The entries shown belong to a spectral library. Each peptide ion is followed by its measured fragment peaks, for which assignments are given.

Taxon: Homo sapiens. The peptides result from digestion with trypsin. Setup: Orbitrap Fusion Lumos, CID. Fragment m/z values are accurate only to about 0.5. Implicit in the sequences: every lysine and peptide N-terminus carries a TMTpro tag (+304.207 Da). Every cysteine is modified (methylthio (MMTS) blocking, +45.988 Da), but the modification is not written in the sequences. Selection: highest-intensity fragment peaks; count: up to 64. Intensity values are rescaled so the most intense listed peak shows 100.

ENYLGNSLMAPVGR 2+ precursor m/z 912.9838
428.31 50 y4
434.20 37 b1
499.27 32 y5
532.62 7
541.71 13
548.33 22 b2
570.12 6
630.33 18 y6
683.46 13 a3
711.36 31 b3
728.64 9
743.38 15 y7
796.34 9 a4
813.37 7 y8-NH3
824.45 51 b4
825.43 9 b4 isotope
830.51 11 y8
867.34 10
881.38 9 b5
891.74 7
895.37 9
899.26 11
904.32 100 precursor-H2O 2+
904.99 14
927.46 7 y9-NH3
935.93 7
944.36 11 y9
978.59 8 b6-NH3
995.45 19 b6
1001.51 68 y10
1002.49 17 y10 isotope
1014.63 6
1082.44 10 b7
1114.61 50 y11
1115.44 7 y11 isotope
1167.66 10 a8
1177.60 11 b8-H2O
1195.58 28 b8
1277.64 34 y12
1278.61 11 y12 isotope
1298.60 7 a9
1326.64 60 b9
1327.69 11 b9 isotope
1374.59 14 y13-NH3
1391.66 69 y13
1392.71 21 y13 isotope
1397.69 88 b10
1398.65 26 b10 isotope
1520.54 10
1592.71 10
1593.87 10
1595.75 20
1647.67 14
1653.84 10
1663.75 27
1664.76 76
1665.76 53
1666.78 60
1667.88 14
1668.82 33
1669.80 95
1670.77 80
1671.78 25
1698.88 9
ID confidence: 99%

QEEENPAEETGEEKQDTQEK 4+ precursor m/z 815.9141
354.39 19
388.18 26
451.26 56 y1
462.85 20 y5 2+
501.45 28
551.83 23
580.30 86 y2
581.32 26 y2 isotope
584.73 42
601.69 19
612.40 23
616.09 21
621.25 22
649.61 23
667.48 22
686.47 25
704.71 24
708.43 49 y3
709.26 23 y3 isotope
723.56 37
731.48 41 b10 2+
732.26 20
732.94 19
733.89 27
737.01 23
741.58 32
742.65 83
743.40 26
749.11 39
750.74 49
751.41 20
760.65 23
766.95 34
769.88 19
773.66 20
775.90 34
779.07 39
780.21 22
783.63 27
797.65 68
798.45 67
806.99 100
808.27 23
809.40 29 y4
851.69 51
872.38 19
888.56 50
889.41 19
891.53 41
900.37 37 y10 2+ or y18 3+
901.01 20
924.55 21 y5
931.65 26
934.49 61 b5
935.36 24 b5 isotope
937.67 61
964.54 19
1002.49 24
1093.71 22
1102.48 20 b7
1105.29 25 b14 2+
1168.81 37 b15 2+
1226.40 19 b16 2+
1277.17 25 b17 2+
ID confidence: 99%